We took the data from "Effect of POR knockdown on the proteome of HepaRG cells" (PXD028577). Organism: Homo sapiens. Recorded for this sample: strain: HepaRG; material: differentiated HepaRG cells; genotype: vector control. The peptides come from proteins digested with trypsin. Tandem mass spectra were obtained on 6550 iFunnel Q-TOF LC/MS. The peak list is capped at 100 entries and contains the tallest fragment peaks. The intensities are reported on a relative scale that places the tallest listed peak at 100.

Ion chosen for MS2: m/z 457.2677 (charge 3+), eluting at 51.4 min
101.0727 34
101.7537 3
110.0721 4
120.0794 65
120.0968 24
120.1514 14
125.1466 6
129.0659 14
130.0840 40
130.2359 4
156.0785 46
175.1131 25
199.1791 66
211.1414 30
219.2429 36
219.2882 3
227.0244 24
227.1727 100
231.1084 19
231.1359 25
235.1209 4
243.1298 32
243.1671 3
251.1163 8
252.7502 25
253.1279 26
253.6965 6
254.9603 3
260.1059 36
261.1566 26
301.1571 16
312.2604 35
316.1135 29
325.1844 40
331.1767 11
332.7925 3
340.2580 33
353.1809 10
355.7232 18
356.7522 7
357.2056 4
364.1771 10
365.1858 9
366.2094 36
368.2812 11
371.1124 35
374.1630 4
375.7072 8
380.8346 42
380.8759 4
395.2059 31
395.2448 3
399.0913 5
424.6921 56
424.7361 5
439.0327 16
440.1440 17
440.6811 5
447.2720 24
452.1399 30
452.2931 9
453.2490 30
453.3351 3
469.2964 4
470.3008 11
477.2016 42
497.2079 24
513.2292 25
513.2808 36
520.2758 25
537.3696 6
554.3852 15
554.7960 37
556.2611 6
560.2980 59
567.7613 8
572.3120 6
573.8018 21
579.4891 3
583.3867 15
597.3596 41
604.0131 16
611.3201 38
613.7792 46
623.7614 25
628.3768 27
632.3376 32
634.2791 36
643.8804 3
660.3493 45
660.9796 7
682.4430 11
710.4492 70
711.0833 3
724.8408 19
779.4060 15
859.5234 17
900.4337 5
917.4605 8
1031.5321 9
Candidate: ILLLEQFFLPH
Estimated confidence: firm, 99%
Molecular formula: C69H104N14O15
Calculated monoisotopic mass: 1368.7806 Da
Precursor error: +0.5 ppm
Share of listed intensity explained: 28%
Cleavages seen: 8 of 10
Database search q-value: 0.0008
Source protein: Peroxisomal sarcosine oxidase (PIPOX, Q9P0Z9)
Protein positions: 33-43
Protein's organism: Homo sapiens
Precursor neutral mass: 1368.781 Da
Specificity: one end was not made by the enzyme
Assignments: immonium H (110.07), immonium F (120.08), y1 (156.08), a2 (199.18), b2 (227.17), y2 (253.13), a3 (312.26), b3 (340.26), y3 (366.21), b4 (453.34), y4 (513.28), y9 2+ (572.31), y5 (660.35), a6 (682.44), b6 (710.45), y7-NH3 (900.43), y7 (917.46)